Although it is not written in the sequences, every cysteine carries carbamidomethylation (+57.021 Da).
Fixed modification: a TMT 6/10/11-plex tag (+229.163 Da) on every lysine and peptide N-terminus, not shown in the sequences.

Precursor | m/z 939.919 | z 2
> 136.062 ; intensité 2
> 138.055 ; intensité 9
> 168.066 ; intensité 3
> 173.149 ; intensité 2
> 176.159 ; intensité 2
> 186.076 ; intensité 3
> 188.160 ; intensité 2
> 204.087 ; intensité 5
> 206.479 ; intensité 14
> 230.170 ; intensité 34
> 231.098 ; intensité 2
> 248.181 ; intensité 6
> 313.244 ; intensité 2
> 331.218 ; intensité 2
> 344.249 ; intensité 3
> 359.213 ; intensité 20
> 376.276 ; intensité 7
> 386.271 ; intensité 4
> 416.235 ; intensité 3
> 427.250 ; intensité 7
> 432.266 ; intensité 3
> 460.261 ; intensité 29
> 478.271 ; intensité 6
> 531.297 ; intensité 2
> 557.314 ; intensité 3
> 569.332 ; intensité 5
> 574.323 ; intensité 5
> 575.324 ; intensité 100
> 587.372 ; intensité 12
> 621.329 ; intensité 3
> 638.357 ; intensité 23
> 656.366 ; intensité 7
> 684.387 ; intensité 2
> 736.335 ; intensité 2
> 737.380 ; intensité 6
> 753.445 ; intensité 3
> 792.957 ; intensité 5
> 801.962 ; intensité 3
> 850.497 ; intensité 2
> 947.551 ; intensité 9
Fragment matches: -
Proposed sequence: no reliable match

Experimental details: Sample organism: Homo sapiens. Experimental condition: strain: MCF-7; material: cells; mixed conditions: estrogen; estrogen plus rapamycin. Data were collected on Q Exactive.